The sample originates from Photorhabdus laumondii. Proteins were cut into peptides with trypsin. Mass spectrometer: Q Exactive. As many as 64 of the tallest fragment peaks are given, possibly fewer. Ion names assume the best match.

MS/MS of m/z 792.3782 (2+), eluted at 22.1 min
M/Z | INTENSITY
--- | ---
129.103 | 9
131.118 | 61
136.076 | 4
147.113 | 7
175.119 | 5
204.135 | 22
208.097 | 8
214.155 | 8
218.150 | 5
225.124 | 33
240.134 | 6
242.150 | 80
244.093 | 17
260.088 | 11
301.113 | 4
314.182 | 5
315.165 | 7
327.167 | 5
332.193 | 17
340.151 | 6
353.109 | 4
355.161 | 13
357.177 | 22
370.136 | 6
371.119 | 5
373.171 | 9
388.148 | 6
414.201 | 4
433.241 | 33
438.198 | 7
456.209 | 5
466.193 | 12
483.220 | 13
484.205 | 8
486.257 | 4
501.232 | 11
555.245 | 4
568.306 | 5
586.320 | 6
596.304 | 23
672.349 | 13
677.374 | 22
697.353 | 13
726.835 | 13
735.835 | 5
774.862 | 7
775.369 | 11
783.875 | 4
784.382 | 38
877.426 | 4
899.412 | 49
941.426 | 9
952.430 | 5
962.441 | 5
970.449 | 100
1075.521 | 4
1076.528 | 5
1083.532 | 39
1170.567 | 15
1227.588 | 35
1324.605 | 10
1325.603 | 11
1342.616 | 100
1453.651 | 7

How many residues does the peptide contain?
The peptide has 15 residues.

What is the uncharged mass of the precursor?
Using (m/z − 1.00728) × 2, the mass is 1582.742 Da.

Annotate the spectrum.
  147.113 y(1) +K
  204.135 y(2) +G
  332.193 y(3) +Q
  433.241 y(4) +T
  596.304 y(5) +Y
  697.353 y(6) +T
  784.382 y(7) +S
  899.412 y(8) +D
  970.449 y(9) +A
  1083.532 y(10) +I
  1170.567 y(11) +S
  1227.588 y(12) +G
  1342.616 y(13) +D
  735.835 y(14)++ +Q
  242.150 b(2) +LQ
  357.177 b(3) +D
  414.201 b(4) +G
  501.232 b(5) +S
  129.103 y(1)-H2O
  314.182 y(3)-H2O
  315.165 y(3)-NH3
  952.430 y(9)-H2O
  1324.605 y(13)-H2O
  1453.651 y(14)-NH3
  726.835 y(14)-H2O++
  225.124 b(2)-NH3
  340.151 b(3)-NH3
  483.220 b(5)-H2O
  484.205 b(5)-NH3
  214.155 a(2)
  783.875 precursor-NH3++
  244.093 internal-QD
  260.088 internal-DGS
  301.113 internal-QDG
  373.171 internal-DGSI
  388.148 internal-QDGS
  136.076 imm. Y
  1325.603 y(13)-H2O 13C

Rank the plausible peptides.
LQDGSIADSTYTQGK
Conf.: firm

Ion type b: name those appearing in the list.
b2, b3, b4 and b5.

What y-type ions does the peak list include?
y1, y2, y3, y4, y5, y6, y7, y8, y9, y10, y11, y12, y13 and y14.